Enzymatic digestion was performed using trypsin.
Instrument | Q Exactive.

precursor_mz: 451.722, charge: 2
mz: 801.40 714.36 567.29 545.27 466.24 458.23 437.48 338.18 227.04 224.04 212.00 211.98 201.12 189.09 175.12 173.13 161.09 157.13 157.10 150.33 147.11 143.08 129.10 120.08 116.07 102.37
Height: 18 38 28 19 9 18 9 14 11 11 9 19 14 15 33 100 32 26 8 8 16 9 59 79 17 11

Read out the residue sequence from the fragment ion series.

The precursor's neutral mass is 901.429 Da, given m/z 451.722 and charge 2+.

y ions in order from the C-terminus, measured from water plus a proton (19.018):
y1 175.12: +156.10 = R
y2 338.18: +163.06 = Y
y3 466.24: +128.06 = Q
y4 567.29: +101.05 = T
y5 714.36: +147.07 = F
MH+ exceeds the last y ion by 188.08, corresponding to perhaps G + M, or S + T (order unknown)

Combined: (188.08 Da)FTQYR. These steps give only the mass of each gap.

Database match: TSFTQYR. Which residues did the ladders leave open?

188.08 = TS (calculated 188.080)
Its calculated mass is 901.429 Da, and the precursor gives 901.429.

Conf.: 99%
Peak annotations:
  120.08 imm F
  714.36 y5
  175.12 y1
  161.09 a2
  567.29 y4
  189.09 b2
  338.18 y2
  466.24 y3